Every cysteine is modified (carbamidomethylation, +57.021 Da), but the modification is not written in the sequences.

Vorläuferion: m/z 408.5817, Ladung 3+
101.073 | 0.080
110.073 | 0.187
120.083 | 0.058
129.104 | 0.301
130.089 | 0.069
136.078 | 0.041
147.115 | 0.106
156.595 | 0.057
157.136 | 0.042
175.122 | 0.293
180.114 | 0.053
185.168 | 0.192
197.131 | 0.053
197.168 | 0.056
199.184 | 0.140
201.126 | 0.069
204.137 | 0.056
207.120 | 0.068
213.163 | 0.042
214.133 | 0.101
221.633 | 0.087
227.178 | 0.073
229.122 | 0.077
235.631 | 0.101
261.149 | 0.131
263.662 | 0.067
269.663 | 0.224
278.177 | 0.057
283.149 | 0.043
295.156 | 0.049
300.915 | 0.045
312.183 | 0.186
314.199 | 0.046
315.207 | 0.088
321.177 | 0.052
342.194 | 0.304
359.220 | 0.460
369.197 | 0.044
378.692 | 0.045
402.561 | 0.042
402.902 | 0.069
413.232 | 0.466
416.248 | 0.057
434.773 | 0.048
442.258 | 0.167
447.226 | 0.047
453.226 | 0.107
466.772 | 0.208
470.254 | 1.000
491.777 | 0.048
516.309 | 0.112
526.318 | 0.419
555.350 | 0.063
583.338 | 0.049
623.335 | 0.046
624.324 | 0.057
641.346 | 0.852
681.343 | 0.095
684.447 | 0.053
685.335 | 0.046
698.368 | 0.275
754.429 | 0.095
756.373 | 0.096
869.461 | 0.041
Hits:
  KLLIATHNEGK | 0.90
Molecular formula: C54H94N16O16
Calculated mass: 1222.7034 Da
Share of listed intensity explained: 13%
Cleavages seen: 7 of 10
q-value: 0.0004
Protein: dITP/XTP pyrophosphatase (rdgB, A0A1D2L735)
Location: 3-13
Protein's organism: Brochothrix thermosphacta
Neutral mass: 1222.723 Da
Residues the ladder does not order: K1-L2, T6-H7, N8-E9
Assignments: 110.073 H immonium, 129.104 y1-H2O, 130.089 y1-NH3, 147.115 y1, 204.137 y2, 378.692 y7++, 402.902 precursor-NH3+++, 447.226 y4, 491.777 y9++, 685.335 y6, 756.373 y7, 869.461 y8
Probable co-eluting peptide: RGQQIDLTHR (3+, m/z 408.56): 175.122 y1, 214.133 b2, 312.183 y2, 342.194 b3, 413.232 y3, 470.254 b4, 526.318 y4, 583.338 b5, 641.346 y5, 698.368 b6, 754.429 y6

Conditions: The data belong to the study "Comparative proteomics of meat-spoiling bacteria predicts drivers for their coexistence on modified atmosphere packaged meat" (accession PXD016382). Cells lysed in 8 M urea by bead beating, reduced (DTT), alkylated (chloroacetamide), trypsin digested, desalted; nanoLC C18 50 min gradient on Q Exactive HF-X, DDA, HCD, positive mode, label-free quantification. Recorded for this sample: material: bacterial cells; medium: meat simulation medium; time: exponential growth phase. The protease used was trypsin. Acquired on Q Exactive HF-X with HCD.